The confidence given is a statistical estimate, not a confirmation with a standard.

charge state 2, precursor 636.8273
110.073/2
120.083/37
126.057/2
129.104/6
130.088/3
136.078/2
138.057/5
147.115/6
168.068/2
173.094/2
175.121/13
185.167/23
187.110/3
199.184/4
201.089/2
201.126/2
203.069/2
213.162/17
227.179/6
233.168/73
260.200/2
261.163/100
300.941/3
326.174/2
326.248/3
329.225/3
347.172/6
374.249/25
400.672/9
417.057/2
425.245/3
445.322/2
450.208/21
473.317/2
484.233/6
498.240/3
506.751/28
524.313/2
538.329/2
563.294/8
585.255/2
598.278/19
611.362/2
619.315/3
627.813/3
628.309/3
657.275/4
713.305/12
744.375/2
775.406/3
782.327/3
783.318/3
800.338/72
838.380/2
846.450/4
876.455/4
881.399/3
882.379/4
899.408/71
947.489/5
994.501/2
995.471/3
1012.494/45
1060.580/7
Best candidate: FLIVSDNHGDR, probability 0.99
Modifications: none
Calculated mass: 1271.6258 Da
Precursor error: +11.1 ppm
Intensity explained: 81%
Cleavages seen: 9 of 10
Fragment ions:
| m/z | ion |
|---|---|
| 110.07 | imm. H |
| 120.08 | imm. F |
| 175.12 | y1 |
| 187.11 | internal-VS |
| 199.18 | internal-LI-CO |
| 203.07 | internal-SD |
| 227.18 | internal-LI |
| 233.17 | a2 |
| 261.16 | b2 |
| 347.17 | y3 |
| 374.25 | b3 |
| 400.67 | y7^2 |
| 445.32 | a4 |
| 450.21 | y8^2 |
| 473.32 | b4 |
| 484.23 | y4 |
| 498.24 | y9-NH3^2 |
| 506.75 | y9^2 |
| 563.29 | y10^2 |
| 598.28 | y5 |
| 628.31 | parent-NH3^2 |
| 713.31 | y6 |
| 782.33 | y7-H2O |
| 783.32 | y7-NH3 |
| 800.34 | y7 |
| 881.40 | y8-H2O |
| 882.38 | y8-NH3 |
| 899.41 | y8 |
| 995.47 | y9-NH3 |
| 1012.49 | y9 |
Probable co-eluting peptide: VIIATSANNIEK, 2+, precursor 636.87. Ions: y1 147.12, b2 213.16, b3 326.25, y7 775.41, y8 876.46, y9 947.49, y10 1060.58

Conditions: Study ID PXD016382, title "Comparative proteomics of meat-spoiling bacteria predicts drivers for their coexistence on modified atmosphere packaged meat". Conditions of this sample: material: bacterial cells; medium: meat simulation medium; time: exponential growth phase. Proteins were cut into peptides with trypsin. MS/MS on Q Exactive HF-X, fragmentation by HCD.